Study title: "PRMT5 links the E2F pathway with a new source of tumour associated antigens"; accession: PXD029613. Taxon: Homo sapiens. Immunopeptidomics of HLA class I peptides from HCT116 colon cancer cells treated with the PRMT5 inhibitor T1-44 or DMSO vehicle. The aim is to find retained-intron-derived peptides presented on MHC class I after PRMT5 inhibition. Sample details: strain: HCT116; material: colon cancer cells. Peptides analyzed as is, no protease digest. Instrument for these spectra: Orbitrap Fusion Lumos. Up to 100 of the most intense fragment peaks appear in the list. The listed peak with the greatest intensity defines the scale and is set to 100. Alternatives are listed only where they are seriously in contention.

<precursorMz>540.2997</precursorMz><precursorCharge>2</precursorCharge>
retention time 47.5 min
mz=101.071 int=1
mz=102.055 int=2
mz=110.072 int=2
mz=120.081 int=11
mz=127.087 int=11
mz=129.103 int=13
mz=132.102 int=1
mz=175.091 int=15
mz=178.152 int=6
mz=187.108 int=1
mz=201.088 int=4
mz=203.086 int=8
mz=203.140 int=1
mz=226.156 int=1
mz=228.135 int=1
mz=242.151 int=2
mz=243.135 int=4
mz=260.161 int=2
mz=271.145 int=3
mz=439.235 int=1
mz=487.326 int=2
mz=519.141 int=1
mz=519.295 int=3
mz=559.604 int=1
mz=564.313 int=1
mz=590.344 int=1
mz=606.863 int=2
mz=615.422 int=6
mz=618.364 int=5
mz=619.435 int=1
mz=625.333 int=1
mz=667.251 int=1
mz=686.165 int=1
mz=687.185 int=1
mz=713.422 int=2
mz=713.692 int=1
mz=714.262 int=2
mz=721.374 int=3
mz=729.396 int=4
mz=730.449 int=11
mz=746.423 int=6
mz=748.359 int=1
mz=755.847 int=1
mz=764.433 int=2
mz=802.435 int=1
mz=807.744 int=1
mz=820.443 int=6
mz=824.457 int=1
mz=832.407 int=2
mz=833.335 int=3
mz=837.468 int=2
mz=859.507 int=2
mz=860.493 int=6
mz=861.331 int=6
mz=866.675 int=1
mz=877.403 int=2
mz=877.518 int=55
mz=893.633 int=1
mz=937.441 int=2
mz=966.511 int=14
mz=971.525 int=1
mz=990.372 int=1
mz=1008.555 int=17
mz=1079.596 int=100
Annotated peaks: 132.102: y1+ +L | 260.161: y2+ +Q | 487.326: y4+ +KV | 615.422: y5+ +K | 730.449: y6+ +D | 877.518: y7+ +F | 1008.555: y8+ +M | 203.086: b2+ +AM | 721.374: b6+ | 820.443: b7+ +V | 242.151: y2-H2O+ | 243.135: y2-NH3+ | 713.422: y6-NH3+ | 859.507: y7-H2O+ | 860.493: y7-NH3+ | 802.435: b7-H2O+ | 175.091: a2+ | 1079.596: parent+ | 228.135: int. VQ | 519.295: int. FDKK | 101.071: imm(Q) | 120.081: imm(F)
Leading candidate: AMFDKKVQL (99%)
Modifications: none
Formula: C49H82N12O13S
Error: +0.3 ppm
Cleavages seen: 8 of 8
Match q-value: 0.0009
Source protein: Synemin (SYNM, O15061)
Residues: 1524-1532
Precursor neutral mass: 1078.585 Da
Order taken from the database: none